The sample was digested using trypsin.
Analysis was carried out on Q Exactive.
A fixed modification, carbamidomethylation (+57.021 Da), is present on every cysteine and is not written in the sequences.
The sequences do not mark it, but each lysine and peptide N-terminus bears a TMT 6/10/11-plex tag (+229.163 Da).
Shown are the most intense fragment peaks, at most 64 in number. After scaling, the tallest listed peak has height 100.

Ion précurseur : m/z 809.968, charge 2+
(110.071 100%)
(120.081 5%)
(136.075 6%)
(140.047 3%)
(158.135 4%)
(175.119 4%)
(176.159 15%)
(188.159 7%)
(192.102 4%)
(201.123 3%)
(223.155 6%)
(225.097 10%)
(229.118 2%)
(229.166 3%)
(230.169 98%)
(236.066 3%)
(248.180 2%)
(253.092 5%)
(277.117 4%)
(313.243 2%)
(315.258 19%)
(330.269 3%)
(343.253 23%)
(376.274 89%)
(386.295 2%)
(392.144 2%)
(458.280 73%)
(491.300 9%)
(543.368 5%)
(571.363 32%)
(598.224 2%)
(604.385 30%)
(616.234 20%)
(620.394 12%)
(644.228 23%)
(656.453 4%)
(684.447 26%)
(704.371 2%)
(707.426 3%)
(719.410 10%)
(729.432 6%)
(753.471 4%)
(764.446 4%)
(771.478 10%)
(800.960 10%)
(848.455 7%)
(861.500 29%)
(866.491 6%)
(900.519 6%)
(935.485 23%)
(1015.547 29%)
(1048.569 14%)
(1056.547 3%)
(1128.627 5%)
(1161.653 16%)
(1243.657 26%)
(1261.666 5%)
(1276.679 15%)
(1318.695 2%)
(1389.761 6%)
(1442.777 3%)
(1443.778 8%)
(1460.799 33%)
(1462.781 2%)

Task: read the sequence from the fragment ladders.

Converting the precursor at m/z 809.968 (2+) to neutral mass gives 1617.921 Da.

From a start of water plus a proton (19.018), the y ions read from the C-terminal end:
y1 376.274: +357.256 = K(+229.16)
y2 491.300: +115.026 = D
y3 604.385: +113.085 = L/I
y4 719.410: +115.025 = D
y5 848.455: +129.045 = E
y6 935.485: +87.030 = S
y7 1048.569: +113.084 = L/I
y8 1161.653: +113.084 = L/I
y9 1276.679: +115.026 = a gap consistent with D
Step from the final y ion to the whole peptide (MH+): 342.25 = L/I with the terminal +229.16

Take a proton (1.007) as the start and read the b series from the N-terminus:
b1 343.253: +342.246 = L/I with the terminal +229.16
b2 458.280: +115.027 = a gap consistent with D
b3 571.363: +113.083 = L/I
b4 684.447: +113.084 = L/I
b5 771.478: +87.031 = S
b6 900.519: +129.041 = E
b7 1015.547: +115.028 = D
b8 1128.627: +113.080 = L/I
b9 1243.657: +115.030 = D
MH+ - H2O - last b ion: 357.26 = K(+229.16)

Together the steps give L[gap 115.027]LLSEDLDK, with each open stretch written as its mass. Leu and Ile weigh the same, so both are written L.

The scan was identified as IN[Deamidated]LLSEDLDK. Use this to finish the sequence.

115.027: N[Deamidated], 115.027 by calculation
Total: 1617.923 Da calculated, 1617.921 Da from the precursor.

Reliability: near certain
Peaks accounted for: internal-LS (201.123); internal-N[Deamidated]L (229.118); cleaved tag (230.169); a1 (315.258); b1 (343.253); y1 (376.274); b2 (458.280); y2 (491.300); a3 (543.368); b3 (571.363); y3 (604.385); a4 (656.453); b4 (684.447); y4 (719.410); b5-H2O (753.471); b5 (771.478); p-H2O^2+ (800.960); y5 (848.455); b6 (900.519); y6 (935.485); b7 (1015.547); y7 (1048.569); b8 (1128.627); y8 (1161.653); b9 (1243.657); y9 (1276.679)